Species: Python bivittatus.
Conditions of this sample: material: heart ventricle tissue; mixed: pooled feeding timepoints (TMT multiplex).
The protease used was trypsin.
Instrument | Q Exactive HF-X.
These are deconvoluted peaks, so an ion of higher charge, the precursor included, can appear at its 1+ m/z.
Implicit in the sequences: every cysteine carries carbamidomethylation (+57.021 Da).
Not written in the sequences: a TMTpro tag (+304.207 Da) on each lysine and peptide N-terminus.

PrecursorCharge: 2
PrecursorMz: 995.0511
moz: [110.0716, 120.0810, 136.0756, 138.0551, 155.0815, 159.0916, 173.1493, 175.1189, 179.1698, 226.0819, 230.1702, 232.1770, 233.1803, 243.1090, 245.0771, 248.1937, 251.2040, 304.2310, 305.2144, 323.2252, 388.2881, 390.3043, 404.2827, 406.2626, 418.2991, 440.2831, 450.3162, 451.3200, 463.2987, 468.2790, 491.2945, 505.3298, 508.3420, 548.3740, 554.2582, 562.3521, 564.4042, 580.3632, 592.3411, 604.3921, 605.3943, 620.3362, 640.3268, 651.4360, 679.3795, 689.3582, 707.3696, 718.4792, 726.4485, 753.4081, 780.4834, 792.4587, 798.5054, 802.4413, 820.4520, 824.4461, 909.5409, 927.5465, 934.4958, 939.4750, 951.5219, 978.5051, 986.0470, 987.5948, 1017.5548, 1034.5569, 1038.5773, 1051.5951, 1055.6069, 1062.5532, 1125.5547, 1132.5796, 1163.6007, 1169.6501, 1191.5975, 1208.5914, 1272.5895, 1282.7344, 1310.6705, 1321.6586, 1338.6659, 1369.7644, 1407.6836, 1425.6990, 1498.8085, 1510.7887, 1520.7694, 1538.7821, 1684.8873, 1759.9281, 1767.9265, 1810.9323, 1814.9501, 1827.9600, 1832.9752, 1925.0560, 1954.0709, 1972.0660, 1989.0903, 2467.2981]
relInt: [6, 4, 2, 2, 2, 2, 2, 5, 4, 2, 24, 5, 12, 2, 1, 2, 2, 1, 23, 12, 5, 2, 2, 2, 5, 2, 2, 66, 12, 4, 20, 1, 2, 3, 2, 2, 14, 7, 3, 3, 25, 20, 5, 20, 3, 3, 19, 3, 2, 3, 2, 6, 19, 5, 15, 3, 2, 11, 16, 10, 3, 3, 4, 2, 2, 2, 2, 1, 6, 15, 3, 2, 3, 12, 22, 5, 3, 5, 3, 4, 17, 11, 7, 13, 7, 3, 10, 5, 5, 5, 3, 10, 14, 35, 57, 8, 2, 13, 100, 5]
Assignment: WESLNQEFSIK, probability 99%
Mods: only the fixed ones | Calculated monoisotopic mass: 1988.0864 Da | Mass error: +0.6 ppm | Cleavages seen: 10 of 10 | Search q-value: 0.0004 | Protein: Nesprin-1 isoform X2 (SYNE1, A0A9F5IQ97)
Peak annotations: y1+ +K = 451.3200, y2+ +I = 564.4042, y3+ +S = 651.4360, y4+ +F = 798.5054, y5+ +E = 927.5465, y6+ +Q = 1055.6069, y7+ +N = 1169.6501, y8+ +L = 1282.7344, y9+ +S = 1369.7644, y10+ +E = 1498.8085, b1+ +W = 491.2945, b2+ +E = 620.3362, b3+ +S = 707.3696, b4+ +L = 820.4520, b5+ +N = 934.4958, b6+ +Q = 1062.5532, b7+ +E = 1191.5975, b8+ +F = 1338.6659, b9+ +S = 1425.6990, b10+ +I = 1538.7821, y5-H2O+ = 909.5409, y6-NH3+ = 1038.5773, b3-H2O+ = 689.3582, b4-H2O+ = 802.4413, b9-H2O+ = 1407.6836, b10-H2O+ = 1520.7694, a1+ = 463.2987, a2+ = 592.3411, a3+ = 679.3795, a4+ = 792.4587, a6+ = 1034.5569, a7+ = 1163.6007, a8+ = 1310.6705, a10+ = 1510.7887, p-H2O++ = 986.0470, p+ = 1989.0903, internal NQ = 243.1090, imm F = 120.0810, imm W = 159.0916, cleaved tag = 305.2144